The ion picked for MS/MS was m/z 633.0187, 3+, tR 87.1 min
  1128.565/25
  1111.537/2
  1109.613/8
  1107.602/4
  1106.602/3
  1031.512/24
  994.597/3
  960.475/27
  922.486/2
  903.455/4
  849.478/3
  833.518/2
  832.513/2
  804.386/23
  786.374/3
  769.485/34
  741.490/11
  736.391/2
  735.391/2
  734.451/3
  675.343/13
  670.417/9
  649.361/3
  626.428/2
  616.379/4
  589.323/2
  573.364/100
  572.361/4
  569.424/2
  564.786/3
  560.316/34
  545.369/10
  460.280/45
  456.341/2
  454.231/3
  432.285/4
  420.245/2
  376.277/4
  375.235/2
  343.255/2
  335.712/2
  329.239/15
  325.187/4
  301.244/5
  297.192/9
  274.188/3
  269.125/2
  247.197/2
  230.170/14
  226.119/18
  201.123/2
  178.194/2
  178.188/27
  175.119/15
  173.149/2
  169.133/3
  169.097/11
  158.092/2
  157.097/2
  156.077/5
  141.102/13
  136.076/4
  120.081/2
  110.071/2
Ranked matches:
- [TMT6plex]-VMIPVPAGVEDGQTVR, secure, 99%
Mods: a TMT 6/10/11-plex tag on the N-terminus
Molecular formula: C80[13C]4H142N21[15N]O25S
Share of listed intensity explained: 80%
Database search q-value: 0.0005
Order taken from the database: G12-Q13
Interpreted peaks: 141.102 is int. PA-CO, 157.097 is int. GV, 158.092 is y1-NH3, 169.097 is int. PA, 175.119 is y1, 201.123 is int. TV, 226.119 is int. PAG, 230.170 is cleaved tag, 274.188 is y2, 301.244 is a1, 325.187 is int. VPAG, 329.239 is b1, 375.235 is y3, 432.285 is a2, 454.231 is int. PAGVE, 460.280 is b2, 545.369 is a3, 560.316 is y5, 564.786 is y11++, 573.364 is b3, 670.417 is b4, 675.343 is y6, 741.490 is a5, 769.485 is b5, 786.374 is y7-H2O, 804.386 is y7, 903.455 is y8, 960.475 is y9, 994.597 is b8, 1031.512 is y10, 1111.537 is y11-NH3, 1128.565 is y11

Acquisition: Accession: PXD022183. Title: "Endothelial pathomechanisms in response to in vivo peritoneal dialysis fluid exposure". Organism: Homo sapiens. Digestion: trypsin. The measurements used Q Exactive as the mass spectrometer and HCD for fragmentation.